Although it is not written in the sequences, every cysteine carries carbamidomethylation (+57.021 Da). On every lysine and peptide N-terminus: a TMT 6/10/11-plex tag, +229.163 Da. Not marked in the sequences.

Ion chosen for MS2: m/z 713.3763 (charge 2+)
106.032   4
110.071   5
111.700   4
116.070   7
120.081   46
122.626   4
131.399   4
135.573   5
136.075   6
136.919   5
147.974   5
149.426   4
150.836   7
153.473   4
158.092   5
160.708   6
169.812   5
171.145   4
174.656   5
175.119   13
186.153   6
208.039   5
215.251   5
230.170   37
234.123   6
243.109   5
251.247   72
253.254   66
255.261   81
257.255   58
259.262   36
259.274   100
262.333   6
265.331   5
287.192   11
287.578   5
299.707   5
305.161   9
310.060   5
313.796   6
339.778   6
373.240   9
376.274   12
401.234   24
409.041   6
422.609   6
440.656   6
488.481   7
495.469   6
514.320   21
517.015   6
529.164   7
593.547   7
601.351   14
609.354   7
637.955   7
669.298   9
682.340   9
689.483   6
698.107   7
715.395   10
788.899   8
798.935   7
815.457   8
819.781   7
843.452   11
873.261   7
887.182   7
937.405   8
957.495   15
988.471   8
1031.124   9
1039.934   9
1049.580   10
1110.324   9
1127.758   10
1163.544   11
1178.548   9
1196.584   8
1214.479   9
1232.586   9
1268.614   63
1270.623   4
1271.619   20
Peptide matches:
- GNISNQNFFR (very high)
Mods: only the fixed ones
Chemical formula: C60[13C]4H97N18[15N]O18
Share of listed intensity explained: 21%
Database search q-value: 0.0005
Protein's organism: Mytilus galloprovincialis
Order not fixed by the main ion series: none
What each peak is: 120.08: Imm-F, 158.09: y1-NH3, 175.12: y1, 230.17: cleaved tag, 287.19: b1, 305.16: y2-NH3, 373.24: a2, 401.23: b2, 514.32: b3, 601.35: b4, 715.40: b5, 815.46: a6, 843.45: b6, 957.50: b7

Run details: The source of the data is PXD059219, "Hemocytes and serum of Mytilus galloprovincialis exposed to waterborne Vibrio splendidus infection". Sample: Mytilus galloprovincialis. Experimental condition: run type: fraction series; material: hemocytes; tmt mix: 5 control and 5 Vibrio splendidus infected pools; fraction: high pH fraction 6. Protein digestion was performed with trypsin. Acquisition instrument: LTQ Orbitrap Elite.